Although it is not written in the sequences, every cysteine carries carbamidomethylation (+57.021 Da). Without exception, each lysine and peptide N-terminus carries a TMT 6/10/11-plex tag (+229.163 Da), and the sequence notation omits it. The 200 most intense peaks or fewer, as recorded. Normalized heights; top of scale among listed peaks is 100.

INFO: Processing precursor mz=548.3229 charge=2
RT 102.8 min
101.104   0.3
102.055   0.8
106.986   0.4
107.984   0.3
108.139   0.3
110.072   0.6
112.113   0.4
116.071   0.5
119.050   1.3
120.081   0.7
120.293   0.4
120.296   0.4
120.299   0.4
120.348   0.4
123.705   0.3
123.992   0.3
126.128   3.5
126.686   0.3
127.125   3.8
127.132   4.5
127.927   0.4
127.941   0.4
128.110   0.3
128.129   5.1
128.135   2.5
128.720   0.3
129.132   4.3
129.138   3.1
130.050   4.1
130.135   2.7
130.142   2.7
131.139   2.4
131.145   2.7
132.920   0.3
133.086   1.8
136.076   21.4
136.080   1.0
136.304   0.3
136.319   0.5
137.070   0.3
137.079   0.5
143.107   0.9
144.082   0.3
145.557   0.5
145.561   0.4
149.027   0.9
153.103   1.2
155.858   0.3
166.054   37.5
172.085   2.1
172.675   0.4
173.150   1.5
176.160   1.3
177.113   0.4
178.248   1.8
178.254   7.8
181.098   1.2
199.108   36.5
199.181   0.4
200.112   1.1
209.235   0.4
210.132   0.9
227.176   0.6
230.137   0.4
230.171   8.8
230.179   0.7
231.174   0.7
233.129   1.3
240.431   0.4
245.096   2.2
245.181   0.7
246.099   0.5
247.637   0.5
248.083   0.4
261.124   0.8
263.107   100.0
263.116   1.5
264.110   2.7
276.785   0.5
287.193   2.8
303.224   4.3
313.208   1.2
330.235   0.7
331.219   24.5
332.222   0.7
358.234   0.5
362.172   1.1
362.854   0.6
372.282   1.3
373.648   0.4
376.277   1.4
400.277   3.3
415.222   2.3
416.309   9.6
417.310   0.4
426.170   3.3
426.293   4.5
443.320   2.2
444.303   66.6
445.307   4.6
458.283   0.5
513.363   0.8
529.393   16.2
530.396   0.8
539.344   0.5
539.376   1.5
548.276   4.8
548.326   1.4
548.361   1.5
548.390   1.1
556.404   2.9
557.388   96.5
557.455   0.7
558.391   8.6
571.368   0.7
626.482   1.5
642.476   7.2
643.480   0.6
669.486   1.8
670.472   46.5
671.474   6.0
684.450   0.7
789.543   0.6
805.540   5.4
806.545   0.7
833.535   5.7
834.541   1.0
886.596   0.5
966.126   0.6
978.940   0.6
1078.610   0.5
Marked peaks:
y1 +M(ox): 166.054
y2 +P: 263.107
y3 +Y: 426.170
b1 +T: 331.219
b2 +L: 444.303
b3 +I: 557.388
b4 +I: 670.472
b5 +Y: 833.535
y1-64: 102.055
y2-64: 199.108
y2-18: 245.096
y3-64: 362.172
b2-18: 426.293
b3-18: 539.376
a1: 303.224
a2: 416.309
a3: 529.393
a4: 642.476
a5: 805.540
internal-LI-28: 199.181
internal-LI: 227.176
internal-YP-28: 233.129
internal-YP: 261.124
imm. Y: 136.076
intact tag: 230.171
tag reporter: 126.128
tag reporter: 127.125
tag reporter: 127.132
tag reporter: 128.129
tag reporter: 128.135
tag reporter: 129.132
tag reporter: 129.138
tag reporter: 130.135
tag reporter: 130.142
tag reporter: 131.139
tag reporter: 131.145
y2-64 isotope: 200.112
intact tag isotope: 231.174
y2-18 isotope: 246.099
y2 isotope: 264.110
b1 isotope: 332.222
a2 isotope: 417.310
b2 isotope: 445.307
a3 isotope: 530.396
b3 isotope: 558.391
a4 isotope: 643.480
b4 isotope: 671.474
a5 isotope: 806.545
b5 isotope: 834.541
Candidate sequences: {"TLIIYPM(ox)": 0.98}
Molecular formula: C49[13C]4H87N8[15N]O13S
Theoretical neutral mass: 1094.6249 Da
Mass error: +5.8 ppm
Organism: Desulfitobacterium hafniense
Peptide ends: one end was not made by the enzyme
Order not fixed by the main ion series: none

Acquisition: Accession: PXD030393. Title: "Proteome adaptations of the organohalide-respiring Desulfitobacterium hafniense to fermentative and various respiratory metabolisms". Taxonomy: Desulfitobacterium hafniense DCB-2. The sample: strain: DCB-2; material: cells; extract: OFF-Gel peptide fraction; fraction: 04. Enzyme: trypsin. These are HCD spectra acquired on Orbitrap Fusion Lumos.